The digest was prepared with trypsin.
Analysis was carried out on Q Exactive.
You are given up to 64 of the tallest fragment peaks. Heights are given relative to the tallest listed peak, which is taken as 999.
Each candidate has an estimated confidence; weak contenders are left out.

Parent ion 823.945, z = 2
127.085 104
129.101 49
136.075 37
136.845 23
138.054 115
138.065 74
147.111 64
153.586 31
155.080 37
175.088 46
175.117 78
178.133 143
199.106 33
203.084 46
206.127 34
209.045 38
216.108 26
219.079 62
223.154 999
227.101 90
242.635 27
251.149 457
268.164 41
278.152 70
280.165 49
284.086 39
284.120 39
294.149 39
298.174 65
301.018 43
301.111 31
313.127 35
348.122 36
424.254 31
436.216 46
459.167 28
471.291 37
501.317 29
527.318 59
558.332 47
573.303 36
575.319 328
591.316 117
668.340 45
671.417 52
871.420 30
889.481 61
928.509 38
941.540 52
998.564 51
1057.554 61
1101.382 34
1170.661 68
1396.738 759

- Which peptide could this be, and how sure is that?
  1. HIPEIEQELGIVGGR: very high, 99%

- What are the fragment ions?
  [(223.154, "a2"), (1396.738, "y13"), (251.149, "b2"), (227.101, "internal PE"), (175.117, "y1"), (1170.661, "y11"), (1057.554, "y10"), (671.417, "y7"), (558.332, "y6"), (928.509, "y9"), (199.106, "internal PE-CO"), (501.317, "y5")]
Further peaks fit a co-eluting peptide: AM[+15.9949]EGDQGPLGVPSIMK/2 at m/z 823.40, with y1 147.111, b2 219.079, y2 278.152, b3 348.122, y5 575.319, y9 941.540, y10 998.564